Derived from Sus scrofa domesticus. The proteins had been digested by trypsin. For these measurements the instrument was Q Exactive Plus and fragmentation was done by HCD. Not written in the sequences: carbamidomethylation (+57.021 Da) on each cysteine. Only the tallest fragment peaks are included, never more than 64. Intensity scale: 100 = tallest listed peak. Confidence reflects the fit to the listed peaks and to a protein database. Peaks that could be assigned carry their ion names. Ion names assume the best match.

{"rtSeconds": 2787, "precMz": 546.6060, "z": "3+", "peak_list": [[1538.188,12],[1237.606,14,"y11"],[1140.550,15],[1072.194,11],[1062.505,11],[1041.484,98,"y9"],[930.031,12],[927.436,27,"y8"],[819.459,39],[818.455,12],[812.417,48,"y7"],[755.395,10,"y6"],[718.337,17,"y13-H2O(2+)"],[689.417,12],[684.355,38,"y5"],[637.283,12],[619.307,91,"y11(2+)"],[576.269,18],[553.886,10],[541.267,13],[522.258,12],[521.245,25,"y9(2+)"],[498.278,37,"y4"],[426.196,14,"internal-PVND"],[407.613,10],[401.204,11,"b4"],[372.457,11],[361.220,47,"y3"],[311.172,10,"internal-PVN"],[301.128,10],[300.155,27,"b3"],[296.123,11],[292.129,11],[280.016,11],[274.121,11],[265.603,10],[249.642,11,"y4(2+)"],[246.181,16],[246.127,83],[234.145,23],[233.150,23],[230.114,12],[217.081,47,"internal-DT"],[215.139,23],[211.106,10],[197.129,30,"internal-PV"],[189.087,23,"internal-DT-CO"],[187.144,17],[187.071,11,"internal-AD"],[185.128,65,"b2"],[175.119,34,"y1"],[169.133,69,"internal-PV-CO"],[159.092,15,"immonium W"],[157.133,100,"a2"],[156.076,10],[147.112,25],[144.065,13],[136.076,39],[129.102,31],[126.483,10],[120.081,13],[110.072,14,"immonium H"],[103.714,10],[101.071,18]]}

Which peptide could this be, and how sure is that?
LADTPVNDGAWHSVR
Estimated probability: 99%

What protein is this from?
Neurexin-1 (NRXN1, A0A4X1W6V9), residues 104 to 118; the same sequence is also encoded elsewhere (other genes: 3).

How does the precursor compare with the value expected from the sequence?
theoretical_mz=546.6059; error=+0.2 ppm.

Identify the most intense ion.
m/z 157.133 = a2; the first 2 residues (LA), charge 1+, minus CO.